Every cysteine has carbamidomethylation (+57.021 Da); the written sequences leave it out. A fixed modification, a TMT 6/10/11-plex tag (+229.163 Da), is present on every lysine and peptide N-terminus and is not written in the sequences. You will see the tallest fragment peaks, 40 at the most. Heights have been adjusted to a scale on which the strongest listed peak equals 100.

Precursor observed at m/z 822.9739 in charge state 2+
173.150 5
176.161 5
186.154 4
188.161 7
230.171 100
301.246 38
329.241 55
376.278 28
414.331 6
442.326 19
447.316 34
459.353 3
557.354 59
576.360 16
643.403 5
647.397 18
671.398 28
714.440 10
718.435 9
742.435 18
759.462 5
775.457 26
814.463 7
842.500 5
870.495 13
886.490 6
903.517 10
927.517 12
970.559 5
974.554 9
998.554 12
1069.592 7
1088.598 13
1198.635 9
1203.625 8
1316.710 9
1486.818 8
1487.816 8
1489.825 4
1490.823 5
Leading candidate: VIDNAQGAAEAK
Estimated probability: 99%
Other possibilities: none
PTMs: only the fixed ones; Chemical formula: C65[13C]8H123N17[15N]2O23; Calculated monoisotopic mass: 1643.9248 Da; Mass error: +5.1 ppm; Intensity explained: 92%; Bond coverage: 11 of 11; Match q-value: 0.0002; Taxon: Desulfitobacterium hafniense; Measured neutral mass: 1643.933 Da; Order not shown by the fragments: none
Matched peaks: intact tag = 230.171, a1 = 301.246, b1 = 329.241, y1 = 376.278, a2 = 414.331, b2 = 442.326, y2 = 447.316, b3 = 557.354, y3 = 576.360, a4 = 643.403, y4 = 647.397, b4 = 671.398, a5 = 714.440, y5 = 718.435, b5 = 742.435, y6 = 775.457, prec-NH3 2+ = 814.463, a6 = 842.500, b6 = 870.495, y7-NH3 = 886.490, y7 = 903.517, b7 = 927.517, a8 = 970.559, y8 = 974.554, b8 = 998.554, b9 = 1069.592, y9 = 1088.598, b10 = 1198.635, y10 = 1203.625, y11 = 1316.710

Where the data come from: The sample material stems from Desulfitobacterium hafniense DCB-2. Sample details: strain: DCB-2; material: cells; extract: OFF-Gel peptide fraction; fraction: 02. The protein sample was treated with trypsin for digestion. Fragmentation by HCD; spectra measured on Orbitrap Fusion Lumos.